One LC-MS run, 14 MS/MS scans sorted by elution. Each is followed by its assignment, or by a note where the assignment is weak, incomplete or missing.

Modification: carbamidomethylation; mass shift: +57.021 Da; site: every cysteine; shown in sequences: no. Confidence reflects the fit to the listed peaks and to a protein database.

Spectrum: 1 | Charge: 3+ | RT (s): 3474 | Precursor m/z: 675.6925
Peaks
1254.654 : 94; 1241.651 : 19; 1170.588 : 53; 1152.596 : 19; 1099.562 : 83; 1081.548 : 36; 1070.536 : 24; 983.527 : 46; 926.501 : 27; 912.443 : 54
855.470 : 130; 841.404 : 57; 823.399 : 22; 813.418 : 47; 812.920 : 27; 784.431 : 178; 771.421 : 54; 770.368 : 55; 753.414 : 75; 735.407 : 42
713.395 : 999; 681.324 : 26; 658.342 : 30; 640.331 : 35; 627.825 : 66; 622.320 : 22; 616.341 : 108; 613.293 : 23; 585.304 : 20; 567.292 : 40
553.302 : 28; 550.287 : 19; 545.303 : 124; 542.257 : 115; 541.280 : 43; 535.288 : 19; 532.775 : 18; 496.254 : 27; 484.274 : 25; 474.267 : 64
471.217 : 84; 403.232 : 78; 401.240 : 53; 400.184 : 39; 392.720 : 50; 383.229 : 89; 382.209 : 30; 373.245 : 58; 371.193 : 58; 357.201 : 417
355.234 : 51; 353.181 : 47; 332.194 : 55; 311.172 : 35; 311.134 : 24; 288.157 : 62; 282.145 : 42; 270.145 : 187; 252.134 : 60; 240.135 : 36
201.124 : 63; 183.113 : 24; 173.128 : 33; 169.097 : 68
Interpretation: LSSLPTTAPSSGAAAPAAAAGGAK
Match probability: 99%
Theoretical neutral mass: 2024.0538 Da
Source protein: Large ribosomal subunit protein P2 (RvY_15730-1, A0A1D1VVY6)
Assigned peaks:
ion	m/z
y4	332.194
y5 +A	403.232
y6 +A	474.267
y7 +A	545.303
y8 +A	616.341
y9 +P	713.395
y9++	357.201
y10 +A	784.431
y10++	392.720
y11 +A	855.470
y12 +A	926.501
y13 +G	983.527
y16 +PSS	1254.654
y16++	627.825
y20++	812.920
b2 +LS	201.124
b3 +S	288.157
b4 +L	401.240
b8	771.421
b12	1099.562
b13 +A	1170.588
b14 +A	1241.651
b2-H2O	183.113
b3-H2O	270.145
b4-H2O	383.229
b8-H2O	753.414
b12-H2O	1081.548
b13-H2O	1152.596
a2	173.128
a4	373.245
int AP	169.097
int AAP	240.135
int AAAP	311.172
int PTTA	371.193
int PAAAA	382.209
int PSSGA	400.184
int PSSGAA	471.217
y20++ iso1	813.418

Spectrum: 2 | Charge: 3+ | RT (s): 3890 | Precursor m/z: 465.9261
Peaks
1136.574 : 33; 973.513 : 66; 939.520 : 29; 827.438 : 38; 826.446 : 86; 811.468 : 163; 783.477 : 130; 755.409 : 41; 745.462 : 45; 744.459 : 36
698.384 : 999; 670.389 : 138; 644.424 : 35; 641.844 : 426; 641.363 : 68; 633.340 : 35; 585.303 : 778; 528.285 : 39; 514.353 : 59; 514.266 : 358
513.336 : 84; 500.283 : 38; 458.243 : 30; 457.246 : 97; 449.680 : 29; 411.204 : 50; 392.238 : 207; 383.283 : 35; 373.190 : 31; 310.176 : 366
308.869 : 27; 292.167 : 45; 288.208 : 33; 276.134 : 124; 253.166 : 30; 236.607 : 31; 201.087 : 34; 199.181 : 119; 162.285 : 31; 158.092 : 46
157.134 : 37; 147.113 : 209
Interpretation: ILREEGIAGFYK
Match probability: 99%
Theoretical neutral mass: 1394.7558 Da
Source protein: Phosphate carrier protein, mitochondrial (RvY_05318-1, A0A1D1UYB5)
Assigned peaks:
ion	m/z
y1 +K	147.113
y2 +Y	310.176
y3 +F	457.246
y4 +G	514.266
y5 +A	585.303
y7 +GI	755.409
y11++	641.844
b5	641.363
b6 +G	698.384
b7 +I	811.468
b9 +AG	939.520
y2-H2O	292.167
a2	199.181
a6	670.389
a7	783.477
int AGF	276.134

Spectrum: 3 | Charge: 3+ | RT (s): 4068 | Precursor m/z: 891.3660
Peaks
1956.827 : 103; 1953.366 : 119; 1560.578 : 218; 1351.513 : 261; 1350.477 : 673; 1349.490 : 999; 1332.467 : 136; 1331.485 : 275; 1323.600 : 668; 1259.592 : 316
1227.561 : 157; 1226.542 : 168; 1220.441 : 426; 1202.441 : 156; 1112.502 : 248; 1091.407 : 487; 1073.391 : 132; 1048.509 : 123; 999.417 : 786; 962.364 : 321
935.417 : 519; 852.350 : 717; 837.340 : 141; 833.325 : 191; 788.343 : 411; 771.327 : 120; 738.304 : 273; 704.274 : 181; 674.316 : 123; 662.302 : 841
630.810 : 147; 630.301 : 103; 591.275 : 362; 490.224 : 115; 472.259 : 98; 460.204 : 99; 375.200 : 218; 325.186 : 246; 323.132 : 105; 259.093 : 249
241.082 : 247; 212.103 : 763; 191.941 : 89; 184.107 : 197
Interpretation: KTDDDEEEEEEPNLFNM[Oxidation]TDAER
Match probability: 99%
Theoretical neutral mass: 2671.0715 Da
Source protein: Uncharacterized protein (RvY_11007, A0A1D1VMH6)
Assigned peaks:
ion	m/z
y3 +AER	375.200
y4 +D	490.224
y5 +T	591.275
y6 +M[Oxidation]	738.304
y7 +N	852.350
y8 +F	999.417
y9 +L	1112.502
y10 +N	1226.542
y11 +P	1323.600
y11++	662.302
b4	460.204
b6 +DE	704.274
b7 +E	833.325
b8 +E	962.364
b9 +E	1091.407
b10 +E	1220.441
b11 +E	1349.490
b13 +PN	1560.578
b14++ +L	837.340
y8-CH4SO	935.417
y9-CH4SO	1048.509
y11-CH4SO++	630.301
b9-H2O	1073.391
b10-H2O	1202.441
b11-H2O	1331.485
b11-NH3	1332.467
int PN-CO	184.107
int PN	212.103
int EE-H2O	241.082
int EE	259.093
int PNL	325.186

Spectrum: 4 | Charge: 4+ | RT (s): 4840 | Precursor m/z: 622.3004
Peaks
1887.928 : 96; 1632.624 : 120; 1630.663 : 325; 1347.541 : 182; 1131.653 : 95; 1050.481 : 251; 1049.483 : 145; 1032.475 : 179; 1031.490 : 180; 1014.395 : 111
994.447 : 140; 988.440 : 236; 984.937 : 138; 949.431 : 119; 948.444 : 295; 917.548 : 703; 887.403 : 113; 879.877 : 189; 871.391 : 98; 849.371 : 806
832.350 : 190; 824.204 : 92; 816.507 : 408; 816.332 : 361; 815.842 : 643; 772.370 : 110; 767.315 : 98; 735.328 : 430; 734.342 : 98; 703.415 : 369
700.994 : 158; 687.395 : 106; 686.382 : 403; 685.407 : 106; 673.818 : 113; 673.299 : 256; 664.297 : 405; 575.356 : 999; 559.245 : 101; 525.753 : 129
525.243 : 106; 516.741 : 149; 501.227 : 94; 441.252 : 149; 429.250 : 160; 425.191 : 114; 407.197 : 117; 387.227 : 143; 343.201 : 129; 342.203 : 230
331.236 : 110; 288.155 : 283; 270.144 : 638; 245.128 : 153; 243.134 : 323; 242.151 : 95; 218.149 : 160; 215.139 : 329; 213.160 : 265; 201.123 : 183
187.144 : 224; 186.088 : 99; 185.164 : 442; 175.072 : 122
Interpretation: SSIVLEVKPWDDETDVHEMEK
Match probability: 99%
Theoretical neutral mass: 2485.1683 Da
Source protein: Translation elongation factor EF1B beta/delta subunit guanine nucleotide exchange domain-containing protein (RvY_12384-1, A0A1D1VNJ5)
Assigned peaks:
ion	m/z
y3 +MEK	407.197
y5 +HE	673.299
y6 +V	772.370
y7 +D	887.403
y8 +T	988.440
y9++ +E	559.245
y11 +DD	1347.541
y12++ +W	767.315
y13 +P	1630.663
y13++	815.842
y14++ +K	879.877
y17++ +LEV	1050.481
b2 +SS	175.072
b3 +I	288.155
b4 +V	387.227
y16-H2O++	984.937
b3-H2O	270.144
b18-H2O++	1031.490
int VLE	342.203
Likely also present: KAGDEYANVTIQPFLAK (3+, m/z 622.33): y2 218.149, y3 331.236, y5 575.356, b6 664.297, y6 703.415, b7 735.328, b8 849.371, y8 917.548, b9 948.444

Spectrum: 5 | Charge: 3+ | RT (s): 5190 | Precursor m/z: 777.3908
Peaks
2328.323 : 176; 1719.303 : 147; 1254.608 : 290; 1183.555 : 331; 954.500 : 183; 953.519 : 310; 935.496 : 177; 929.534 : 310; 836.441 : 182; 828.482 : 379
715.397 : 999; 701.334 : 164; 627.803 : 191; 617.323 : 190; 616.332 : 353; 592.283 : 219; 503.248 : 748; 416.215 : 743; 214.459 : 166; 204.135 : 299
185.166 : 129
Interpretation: ESPARAELVDDAM[Oxidation]TIVLSPDGK
Match probability: 90%
Theoretical neutral mass: 2329.1471 Da
Source protein: Uncharacterized protein (RvY_17077-1, A0A1D1W0W6)
Assigned peaks:
ion	m/z
y2 +GK	204.135
y4 +PD	416.215
y5 +S	503.248
y6 +L	616.332
y7 +V	715.397
y8 +I	828.482
y9 +T	929.534
b9	953.519
b11 +DD	1183.555
b11++	592.283
b12 +A	1254.608
b12++	627.803
b9-H2O	935.496

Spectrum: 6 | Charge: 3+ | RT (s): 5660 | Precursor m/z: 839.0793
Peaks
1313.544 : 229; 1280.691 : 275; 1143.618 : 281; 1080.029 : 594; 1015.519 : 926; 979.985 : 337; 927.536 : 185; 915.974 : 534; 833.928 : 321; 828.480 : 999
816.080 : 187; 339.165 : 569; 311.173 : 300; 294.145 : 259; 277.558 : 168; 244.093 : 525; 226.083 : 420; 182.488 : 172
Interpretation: ENLEAEYSGIEHESVPGVVESLK
Match probability: 90%
Theoretical neutral mass: 2514.2126 Da
Source protein: Isocitrate dehydrogenase [NAD] subunit, mitochondrial (RvY_05294-1, A0A1D1UUK9)
Assigned peaks:
ion	m/z
y8	828.480
y9 +V	927.536
y11 +ES	1143.618
y12 +H	1280.691
y16++	833.928
y18++ +EY	979.985
y19++ +A	1015.519
y20++ +E	1080.029
b2 +EN	244.093
b2-H2O	226.083
b3-H2O	339.165

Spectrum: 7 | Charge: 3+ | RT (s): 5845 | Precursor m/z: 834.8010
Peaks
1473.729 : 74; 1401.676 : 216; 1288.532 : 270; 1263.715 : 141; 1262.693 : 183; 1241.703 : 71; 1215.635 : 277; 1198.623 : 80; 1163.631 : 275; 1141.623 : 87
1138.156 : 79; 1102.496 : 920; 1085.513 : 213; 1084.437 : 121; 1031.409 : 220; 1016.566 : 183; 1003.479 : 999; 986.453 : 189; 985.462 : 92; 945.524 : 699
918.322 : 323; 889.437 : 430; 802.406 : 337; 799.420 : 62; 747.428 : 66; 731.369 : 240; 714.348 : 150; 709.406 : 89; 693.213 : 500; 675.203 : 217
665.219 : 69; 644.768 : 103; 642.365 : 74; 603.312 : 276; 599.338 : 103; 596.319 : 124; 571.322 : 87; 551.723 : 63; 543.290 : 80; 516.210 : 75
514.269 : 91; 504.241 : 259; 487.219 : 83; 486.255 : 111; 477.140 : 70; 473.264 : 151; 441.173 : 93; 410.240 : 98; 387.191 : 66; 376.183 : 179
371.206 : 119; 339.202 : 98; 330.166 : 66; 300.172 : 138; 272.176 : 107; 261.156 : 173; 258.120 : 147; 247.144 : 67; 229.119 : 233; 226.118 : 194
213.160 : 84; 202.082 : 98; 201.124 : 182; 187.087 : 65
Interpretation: VETGVIKPGM[Oxidation]LVVFAPTGLTTEVK
Match probability: 90%
Theoretical neutral mass: 2501.3815 Da
Source protein: Elongation factor 1-alpha (RvY_12370-1, A0A1D1VJB8)
Assigned peaks:
ion	m/z
y7	747.428
y9 +PT	945.524
y9++	473.264
y10 +A	1016.566
y11 +F	1163.631
y12 +V	1262.693
b2 +VE	229.119
b3 +T	330.166
b4 +G	387.191
b5 +V	486.255
b6 +I	599.338
b11	1141.623
b11++	571.322
a2	201.124
int PGM[Oxidation]LV	514.269

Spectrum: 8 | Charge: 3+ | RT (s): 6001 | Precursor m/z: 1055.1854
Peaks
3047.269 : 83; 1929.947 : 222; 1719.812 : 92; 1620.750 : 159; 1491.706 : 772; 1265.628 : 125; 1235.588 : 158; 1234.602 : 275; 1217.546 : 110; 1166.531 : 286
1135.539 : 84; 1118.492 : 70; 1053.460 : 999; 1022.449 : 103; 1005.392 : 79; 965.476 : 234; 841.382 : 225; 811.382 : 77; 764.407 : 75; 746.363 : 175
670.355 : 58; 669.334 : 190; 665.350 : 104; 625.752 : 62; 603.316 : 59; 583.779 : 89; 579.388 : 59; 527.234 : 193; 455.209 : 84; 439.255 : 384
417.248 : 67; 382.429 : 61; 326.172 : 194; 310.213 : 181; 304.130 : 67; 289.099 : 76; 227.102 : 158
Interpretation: YASICQQNGLVPIVEPEVLPDGDHDLER
Match probability: 55%
Next best: YASICQQNGLVPIVEPEVLPDGDHDIER (30%)
Assigned peaks (first sequence):
ion	m/z
y3 +LER	417.248
y5 +HD	669.334
y7 +GD	841.382
y9 +PD	1053.460
y9++	527.234
y10 +L	1166.531
y10++	583.779
y11 +V	1265.628
y13 +PE	1491.706
y13++	746.363
y14 +E	1620.750
y15 +V	1719.812
y17 +PI	1929.947
y17++	965.476
b9	1022.449
b10 +L	1135.539
b11 +V	1234.602
b3-H2O	304.130
b9-NH3	1005.392
b10-NH3	1118.492
b11-NH3	1217.546
int EP	227.102
int CQ	289.099
int LVP	310.213
int VEP	326.172
int PIVE	439.255
int PIVEPE	665.350

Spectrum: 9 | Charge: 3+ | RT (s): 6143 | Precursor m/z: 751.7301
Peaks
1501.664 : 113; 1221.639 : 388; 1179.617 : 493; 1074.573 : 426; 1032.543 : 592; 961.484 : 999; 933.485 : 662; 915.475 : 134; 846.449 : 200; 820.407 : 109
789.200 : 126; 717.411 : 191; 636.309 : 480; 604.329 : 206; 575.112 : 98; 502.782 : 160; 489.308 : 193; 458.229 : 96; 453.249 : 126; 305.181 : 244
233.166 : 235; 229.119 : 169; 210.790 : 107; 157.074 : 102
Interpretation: VAQEHAPSIVFIDEIDAIGTK
Match probability: 99%
Theoretical neutral mass: 2252.1689 Da
Source protein: AAA+ ATPase domain-containing protein (RvY_15822-1, A0A1D1VXE4)
Assigned peaks:
ion	m/z
y3 +GTK	305.181
y5 +AI	489.308
y6 +D	604.329
y7 +I	717.411
y8 +E	846.449
y9 +D	961.484
y10 +I	1074.573
y11 +F	1221.639
b6	636.309
b8 +PS	820.407
b9 +I	933.485
b10 +V	1032.543
b11 +F	1179.617
b9-H2O	915.475
b9-H2O++	458.229
int ID	229.119

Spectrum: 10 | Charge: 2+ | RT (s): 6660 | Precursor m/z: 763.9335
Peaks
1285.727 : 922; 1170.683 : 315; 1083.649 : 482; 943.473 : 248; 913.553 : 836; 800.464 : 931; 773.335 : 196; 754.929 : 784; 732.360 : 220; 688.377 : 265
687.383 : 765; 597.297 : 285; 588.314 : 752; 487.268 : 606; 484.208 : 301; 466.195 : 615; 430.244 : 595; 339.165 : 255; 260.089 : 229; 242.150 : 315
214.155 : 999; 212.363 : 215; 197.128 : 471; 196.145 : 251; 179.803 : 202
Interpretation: QLDSGLLLVTGPWK
Match probability: 99%
Theoretical neutral mass: 1525.8504 Da
Source protein: Large ribosomal subunit protein eL6 (RvY_14544-1, A0A1D1VVH7)
Assigned peaks:
ion	m/z
y3 +PWK	430.244
y4 +G	487.268
y5 +T	588.314
y6 +V	687.383
y7 +L	800.464
y8 +L	913.553
y10 +GL	1083.649
y11 +S	1170.683
y12 +D	1285.727
b2 +QL	242.150
b3-H2O	339.165
b5-NH3	484.208
b6-NH3	597.297
a2	214.155
parent-H2O++	754.929
int DSG	260.089

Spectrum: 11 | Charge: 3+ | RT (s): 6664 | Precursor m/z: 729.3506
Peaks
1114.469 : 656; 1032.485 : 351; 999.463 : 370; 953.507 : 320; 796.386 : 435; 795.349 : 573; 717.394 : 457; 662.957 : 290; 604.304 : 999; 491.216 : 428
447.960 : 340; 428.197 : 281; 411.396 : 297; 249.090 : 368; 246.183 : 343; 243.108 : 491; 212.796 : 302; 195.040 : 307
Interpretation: TM[Oxidation]LELLNQLDGFDTM[Oxidation]ADVK
Match probability: 90%
Theoretical neutral mass: 2185.0283 Da
Assigned peaks:
ion	m/z
y2 +VK	246.183
y7	795.349
y9 +GF	999.463
y10 +D	1114.469
b2 +TM[Oxidation]	249.090
b4 +LE	491.216
b5 +L	604.304
b6 +L	717.394
int NQ	243.108

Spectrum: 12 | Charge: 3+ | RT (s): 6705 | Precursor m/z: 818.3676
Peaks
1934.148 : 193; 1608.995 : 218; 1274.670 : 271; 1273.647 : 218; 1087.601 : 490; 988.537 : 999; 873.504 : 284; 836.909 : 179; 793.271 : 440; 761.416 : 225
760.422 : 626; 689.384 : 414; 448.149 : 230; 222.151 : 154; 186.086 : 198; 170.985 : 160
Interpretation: NADM[Oxidation]SEEMQQDAVDIATQALEK
Match probability: 90%
Theoretical neutral mass: 2452.0734 Da
Assigned peaks:
ion	m/z
y6	689.384
y7 +A	760.422
y8 +I	873.504
y9 +D	988.537
y10 +V	1087.601
b2 +NA	186.086
b4 +DM[Oxidation]	448.149
b7 +SEE	793.271

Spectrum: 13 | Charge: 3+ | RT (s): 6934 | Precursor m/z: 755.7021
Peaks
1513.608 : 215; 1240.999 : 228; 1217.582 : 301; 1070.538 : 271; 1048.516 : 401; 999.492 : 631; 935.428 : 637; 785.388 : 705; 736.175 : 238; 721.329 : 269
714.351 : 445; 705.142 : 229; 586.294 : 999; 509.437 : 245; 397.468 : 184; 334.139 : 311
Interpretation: M[Oxidation]IVDM[Oxidation]VDVIFADVAQPDQAR
Match probability: 90%
Theoretical neutral mass: 2264.0817 Da
Assigned peaks:
ion	m/z
y5	586.294
y6 +Q	714.351
y7 +A	785.388
y9 +DV	999.492
y10 +A	1070.538
y11 +F	1217.582
b6	721.329
b8 +DV	935.428
b9 +I	1048.516
int FAD	334.139

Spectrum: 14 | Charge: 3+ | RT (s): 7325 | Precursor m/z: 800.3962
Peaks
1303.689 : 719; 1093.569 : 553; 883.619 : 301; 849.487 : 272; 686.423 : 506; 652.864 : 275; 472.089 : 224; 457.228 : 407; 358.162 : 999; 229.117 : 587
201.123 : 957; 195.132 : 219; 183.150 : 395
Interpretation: DLEVIYM[Oxidation]TDPIDEYAVQQLK
Match probability: 90%
Theoretical neutral mass: 2398.1614 Da
Source protein: HSP90-2 (RvY_12993-1, A0A1D1VLC6)
Assigned peaks:
ion	m/z
y6	686.423
y7 +Y	849.487
y9 +DE	1093.569
y11 +PI	1303.689
b2 +DL	229.117
b3 +E	358.162
b4 +V	457.228
a2	201.123

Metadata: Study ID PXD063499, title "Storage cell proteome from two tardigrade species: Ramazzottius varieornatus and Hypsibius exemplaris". Species in the dataset: Ramazzottius varieornatus and Hypsibius exemplaris. Conditions of this sample: material: storage cells; treatment: starved 48 h. The enzyme used for digestion was trypsin. Spectra were acquired by HCD fragmentation; the instrument was Orbitrap Exploris 480.